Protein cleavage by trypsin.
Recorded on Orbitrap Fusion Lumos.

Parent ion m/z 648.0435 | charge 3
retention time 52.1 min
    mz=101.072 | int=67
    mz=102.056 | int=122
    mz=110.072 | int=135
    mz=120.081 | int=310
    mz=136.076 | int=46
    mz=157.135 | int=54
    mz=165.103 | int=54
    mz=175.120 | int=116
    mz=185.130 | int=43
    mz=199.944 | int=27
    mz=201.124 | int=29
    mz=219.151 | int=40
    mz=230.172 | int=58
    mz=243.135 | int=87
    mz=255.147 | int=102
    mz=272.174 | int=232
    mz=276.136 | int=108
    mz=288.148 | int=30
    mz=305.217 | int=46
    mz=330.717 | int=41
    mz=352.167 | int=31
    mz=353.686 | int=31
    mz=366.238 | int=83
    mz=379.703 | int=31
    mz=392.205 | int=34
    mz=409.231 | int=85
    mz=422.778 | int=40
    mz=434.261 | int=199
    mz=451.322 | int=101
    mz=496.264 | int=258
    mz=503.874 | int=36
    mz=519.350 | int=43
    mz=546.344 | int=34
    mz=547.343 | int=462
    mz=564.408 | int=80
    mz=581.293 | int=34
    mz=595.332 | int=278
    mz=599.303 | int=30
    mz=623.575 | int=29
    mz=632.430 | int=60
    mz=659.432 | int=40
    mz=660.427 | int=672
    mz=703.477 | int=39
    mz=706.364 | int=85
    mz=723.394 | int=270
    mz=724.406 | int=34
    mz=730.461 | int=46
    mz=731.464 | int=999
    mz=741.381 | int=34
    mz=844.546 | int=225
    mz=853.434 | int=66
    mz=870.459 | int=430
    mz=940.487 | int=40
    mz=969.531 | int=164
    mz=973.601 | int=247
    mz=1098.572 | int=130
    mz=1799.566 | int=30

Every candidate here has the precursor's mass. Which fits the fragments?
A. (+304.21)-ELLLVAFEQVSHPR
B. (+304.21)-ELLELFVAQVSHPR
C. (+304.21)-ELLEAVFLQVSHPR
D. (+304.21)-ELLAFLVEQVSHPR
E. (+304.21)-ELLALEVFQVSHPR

(+304.21)-ELLALEVFQVSHPR (E). The matched b and y ions number 9 for A, 9 for B, 9 for C, 10 for D and 15 for E.

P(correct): 99%
Annotation:
731.464  b4
660.427  b3
547.343  b2
870.459  y7
120.081  imm(F)
595.332  y5
723.394  y6
496.264  y4
973.601  b6
272.174  y2
844.546  b5
434.261  b1
969.531  y8
110.072  imm(H)
1098.572  y9
102.056  imm(E)
175.120  y1
276.136  FQ internal
255.147  y2-17
243.135  LE internal
706.364  y6-17
409.231  y3
101.072  imm(Q)
853.434  y7-17
632.430  a3
157.135  LA-28 internal
305.217  intact tag
185.130  LA internal
519.350  a2
392.205  y3-17
353.686  y6-17^2